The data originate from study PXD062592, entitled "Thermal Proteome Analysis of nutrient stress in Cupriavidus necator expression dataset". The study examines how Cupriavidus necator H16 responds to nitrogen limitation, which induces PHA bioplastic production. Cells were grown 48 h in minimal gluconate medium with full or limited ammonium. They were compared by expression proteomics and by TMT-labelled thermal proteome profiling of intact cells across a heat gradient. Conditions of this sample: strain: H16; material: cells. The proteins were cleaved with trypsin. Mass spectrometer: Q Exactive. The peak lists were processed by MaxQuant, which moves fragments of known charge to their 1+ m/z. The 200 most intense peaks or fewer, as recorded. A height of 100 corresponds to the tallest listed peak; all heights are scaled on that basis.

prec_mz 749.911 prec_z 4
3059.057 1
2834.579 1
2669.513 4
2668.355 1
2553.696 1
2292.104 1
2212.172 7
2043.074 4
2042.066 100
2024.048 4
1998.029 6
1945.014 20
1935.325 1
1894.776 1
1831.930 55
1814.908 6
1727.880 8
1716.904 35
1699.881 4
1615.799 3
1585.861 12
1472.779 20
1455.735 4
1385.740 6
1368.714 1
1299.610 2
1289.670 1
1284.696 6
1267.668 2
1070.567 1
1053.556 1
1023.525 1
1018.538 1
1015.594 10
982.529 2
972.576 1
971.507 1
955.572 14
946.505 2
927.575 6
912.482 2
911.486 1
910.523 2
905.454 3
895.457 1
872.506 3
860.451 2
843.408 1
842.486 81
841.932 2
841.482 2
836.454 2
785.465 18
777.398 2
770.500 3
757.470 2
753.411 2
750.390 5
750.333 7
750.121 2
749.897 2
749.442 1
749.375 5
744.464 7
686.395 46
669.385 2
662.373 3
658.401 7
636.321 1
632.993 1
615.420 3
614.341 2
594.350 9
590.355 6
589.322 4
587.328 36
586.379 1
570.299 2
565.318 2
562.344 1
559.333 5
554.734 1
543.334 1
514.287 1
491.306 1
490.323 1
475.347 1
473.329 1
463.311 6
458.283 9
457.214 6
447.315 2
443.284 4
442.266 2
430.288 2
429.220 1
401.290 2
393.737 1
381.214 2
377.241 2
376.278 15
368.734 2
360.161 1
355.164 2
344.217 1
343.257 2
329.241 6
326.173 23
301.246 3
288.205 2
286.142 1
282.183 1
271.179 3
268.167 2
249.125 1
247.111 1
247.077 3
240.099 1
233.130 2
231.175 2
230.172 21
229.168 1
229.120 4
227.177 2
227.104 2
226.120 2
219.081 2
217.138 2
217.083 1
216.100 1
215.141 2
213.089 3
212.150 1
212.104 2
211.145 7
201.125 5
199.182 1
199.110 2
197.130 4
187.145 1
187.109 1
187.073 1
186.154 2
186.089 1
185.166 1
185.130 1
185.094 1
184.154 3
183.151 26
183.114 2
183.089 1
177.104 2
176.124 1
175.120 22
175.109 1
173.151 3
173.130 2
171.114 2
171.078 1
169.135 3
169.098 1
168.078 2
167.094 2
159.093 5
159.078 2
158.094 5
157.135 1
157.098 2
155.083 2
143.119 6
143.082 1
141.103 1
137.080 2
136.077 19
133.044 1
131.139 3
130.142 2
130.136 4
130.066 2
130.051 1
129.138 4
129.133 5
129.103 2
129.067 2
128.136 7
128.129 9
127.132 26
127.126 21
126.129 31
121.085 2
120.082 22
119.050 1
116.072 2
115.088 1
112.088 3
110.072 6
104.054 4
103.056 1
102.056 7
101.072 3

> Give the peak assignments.
175.120: y1
288.205: y2
401.290: y3
615.420: y5
744.464: y6
1015.594: y8
614.341: y10^2
1284.696: y11
1385.740: y12
1472.779: y13
1585.861: y14
1716.904: y15
1831.930: y16
1945.014: y17
2042.066: y18
2212.172: y20
329.241: b1
458.283: b2
587.328: b3
686.395: b4
785.465: b5
842.486: b6
955.572: b7
158.094: y1-NH3
271.179: y2-NH3
841.482: y7-H2O
1267.668: y11-NH3
1368.714: y12-NH3
1699.881: y15-NH3
1814.908: y16-NH3
2024.048: y18-H2O
1289.670: b22-H2O^2
301.246: a1
430.288: a2
559.333: a3
658.401: a4
757.470: a5
927.575: a7
129.103: int(VG-CO)
143.119: int(GI-CO)
155.083: int(GP)
157.098: int(VG)
159.078: int(TG)
171.114: int(GI)
173.130: int(IS-CO)
183.114: int(IS-H2O)
183.151: int(IP-CO)
185.094: int(PD-CO)
187.145: int(TI-CO)
197.130: int(TI-H2O)
199.182: int(IL-CO)
201.125: int(IS)
211.145: int(IP)
213.089: int(PD)
215.141: int(TI)
219.081: int(DM-CO)
227.177: int(IL)
229.120: int(EV)
247.077: int(DM)
268.167: int(GIP)
326.173: int(PID)
360.161: int(IDM)
457.214: int(PIDM)
570.299: int(PIDMI)
102.056: immonium E
104.054: immonium M
112.088: immonium R-NH3
230.172: whole tag
126.129: reporter
127.126: reporter
127.132: reporter
128.129: reporter
128.136: reporter
129.133: reporter
129.138: reporter
130.136: reporter
130.142: reporter
131.139: reporter
176.124: y1 iso1
184.154: int(IP-CO) iso1
212.150: int(IP) iso1
231.175: whole tag iso1
2043.074: y18 iso1

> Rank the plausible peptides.
[+229.1629]-VEEVVGIPIDMISTGPDRDETILLR
Match probability: 0.99
Alternatives: none found